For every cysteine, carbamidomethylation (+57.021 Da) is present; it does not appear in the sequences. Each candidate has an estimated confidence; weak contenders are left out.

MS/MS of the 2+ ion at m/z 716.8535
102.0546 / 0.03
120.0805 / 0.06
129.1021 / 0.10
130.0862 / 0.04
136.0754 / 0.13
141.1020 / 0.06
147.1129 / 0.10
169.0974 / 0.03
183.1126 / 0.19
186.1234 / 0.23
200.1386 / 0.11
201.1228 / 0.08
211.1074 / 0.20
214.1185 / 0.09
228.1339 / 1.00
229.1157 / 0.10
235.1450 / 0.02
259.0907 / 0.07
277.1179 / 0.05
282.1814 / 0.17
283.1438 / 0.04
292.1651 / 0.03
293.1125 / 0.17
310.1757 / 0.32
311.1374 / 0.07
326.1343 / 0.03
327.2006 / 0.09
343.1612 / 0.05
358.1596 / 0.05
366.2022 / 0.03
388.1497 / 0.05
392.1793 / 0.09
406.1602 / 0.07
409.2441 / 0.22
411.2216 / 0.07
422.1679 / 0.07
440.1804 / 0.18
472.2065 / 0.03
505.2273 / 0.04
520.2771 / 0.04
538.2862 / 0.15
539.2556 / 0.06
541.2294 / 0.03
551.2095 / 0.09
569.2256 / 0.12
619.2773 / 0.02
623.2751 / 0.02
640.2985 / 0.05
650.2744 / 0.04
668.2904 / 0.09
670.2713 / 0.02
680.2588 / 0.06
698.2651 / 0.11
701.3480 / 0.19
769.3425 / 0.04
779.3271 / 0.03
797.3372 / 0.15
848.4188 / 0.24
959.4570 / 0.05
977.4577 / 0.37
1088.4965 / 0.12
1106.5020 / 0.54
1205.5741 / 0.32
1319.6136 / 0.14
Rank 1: INVEEFYEVYK
Confidence: very strong, 99%
Next best: nothing close
Modified residues: none | Chemical formula: C68H97N13O21 | Matched intensity: 82% | Measured neutral mass: 1431.692 Da | Order taken from the database: none
Peak labels: 102.0546: immonium E | 120.0805: immonium F | 129.1021: y1-H2O | 130.0862: y1-NH3 | 136.0754: immonium Y | 147.1129: y1 | 186.1234: int NV-CO | 200.1386: a2 | 201.1228: int VE-CO | 211.1074: b2-NH3 | 214.1185: int NV | 228.1339: b2 | 229.1157: int VE | 259.0907: int EE | 277.1179: int EF | 283.1438: int FY-CO | 292.1651: y2-H2O | 293.1125: int YE | 310.1757: y2 | 311.1374: int FY | 327.2006: b3 | 343.1612: int NVE | 358.1596: int VEE | 388.1497: int EEF-H2O | 392.1793: int YEV | 406.1602: int EEF | 409.2441: y3 | 422.1679: int EFY-H2O | 440.1804: int EFY | 472.2065: int NVEE | 505.2273: int VEEF | 520.2771: y4-H2O | 538.2862: y4 | 569.2256: int EEFY | 701.3480: y5 | 848.4188: y6 | 959.4570: y7-H2O | 977.4577: y7 | 1088.4965: y8-H2O | 1106.5020: y8 | 1205.5741: y9 | 1319.6136: y10

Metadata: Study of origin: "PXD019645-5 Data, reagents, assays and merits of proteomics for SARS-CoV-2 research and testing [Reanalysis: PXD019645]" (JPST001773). Protein cleavage by trypsin. Spectra from Orbitrap Fusion Lumos.